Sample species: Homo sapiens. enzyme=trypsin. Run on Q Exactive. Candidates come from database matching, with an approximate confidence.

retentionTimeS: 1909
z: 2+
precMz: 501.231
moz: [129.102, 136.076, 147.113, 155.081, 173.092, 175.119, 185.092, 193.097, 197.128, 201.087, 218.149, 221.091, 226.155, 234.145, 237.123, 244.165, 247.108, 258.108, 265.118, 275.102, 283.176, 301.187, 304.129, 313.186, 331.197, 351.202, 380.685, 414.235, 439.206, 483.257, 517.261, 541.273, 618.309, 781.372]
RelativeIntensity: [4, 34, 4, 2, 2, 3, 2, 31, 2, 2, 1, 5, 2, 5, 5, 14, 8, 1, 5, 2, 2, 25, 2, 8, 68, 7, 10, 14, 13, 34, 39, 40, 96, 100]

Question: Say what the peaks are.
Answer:
* 129.102 = y1-18
* 136.076 = immonium Y
* 147.113 = y1
* 185.092 = int. PS
* 193.097 = a2
* 221.091 = b2
* 234.145 = y2
* 237.123 = int. YT-28
* 247.108 = int. YT-18
* 265.118 = int. YT
* 313.186 = y3-18
* 331.197 = y3
* 517.261 = y5
* 618.309 = y6
* 781.372 = y7

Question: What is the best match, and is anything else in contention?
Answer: GYYTGEPSK
Probability: 0.99
Not ruled out: none

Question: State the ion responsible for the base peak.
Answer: Peak m/z 781.372 -> y7: the last 7 residues (YTGEPSK), charge 1+.

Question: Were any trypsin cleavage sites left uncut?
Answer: Missed cleavages: none.

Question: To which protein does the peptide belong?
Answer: Glutathione S-transferase 3, mitochondrial (MGST3, O14880), residues 103 to 111.

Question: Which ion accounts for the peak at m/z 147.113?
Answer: What appears at m/z 147.113 is y1, namely the last residue (K), charge 1+.